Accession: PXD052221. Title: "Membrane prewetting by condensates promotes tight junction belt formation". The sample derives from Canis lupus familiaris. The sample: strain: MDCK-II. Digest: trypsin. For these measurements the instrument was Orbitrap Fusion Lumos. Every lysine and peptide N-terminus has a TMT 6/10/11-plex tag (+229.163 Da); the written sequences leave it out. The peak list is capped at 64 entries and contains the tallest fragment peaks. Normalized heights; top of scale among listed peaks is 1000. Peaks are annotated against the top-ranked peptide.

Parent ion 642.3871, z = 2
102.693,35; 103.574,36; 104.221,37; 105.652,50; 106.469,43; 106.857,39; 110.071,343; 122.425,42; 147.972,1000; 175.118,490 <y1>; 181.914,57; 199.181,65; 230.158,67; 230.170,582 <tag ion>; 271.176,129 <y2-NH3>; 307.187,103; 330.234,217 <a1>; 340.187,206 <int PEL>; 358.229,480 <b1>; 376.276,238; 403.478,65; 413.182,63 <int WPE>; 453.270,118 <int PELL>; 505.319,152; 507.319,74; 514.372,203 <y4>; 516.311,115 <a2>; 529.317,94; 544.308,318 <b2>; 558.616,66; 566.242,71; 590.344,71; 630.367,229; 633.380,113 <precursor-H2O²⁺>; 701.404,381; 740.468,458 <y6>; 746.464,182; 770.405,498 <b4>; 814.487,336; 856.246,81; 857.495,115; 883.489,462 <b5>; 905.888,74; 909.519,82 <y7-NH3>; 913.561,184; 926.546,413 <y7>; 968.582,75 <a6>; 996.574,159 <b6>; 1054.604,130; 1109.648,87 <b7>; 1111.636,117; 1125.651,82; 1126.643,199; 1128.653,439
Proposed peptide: QWPELLLR - very strong, 99%
Chemical formula: C58[13C]4H99N14[15N]O14
Theoretical neutral mass: 1282.7600 Da
Precursor mass error: -0.3 ppm
Matched intensity: 50%
Cleavages seen: 6 of 7
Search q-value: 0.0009
Species: Canis lupus
Precursor neutral mass: 1282.760 Da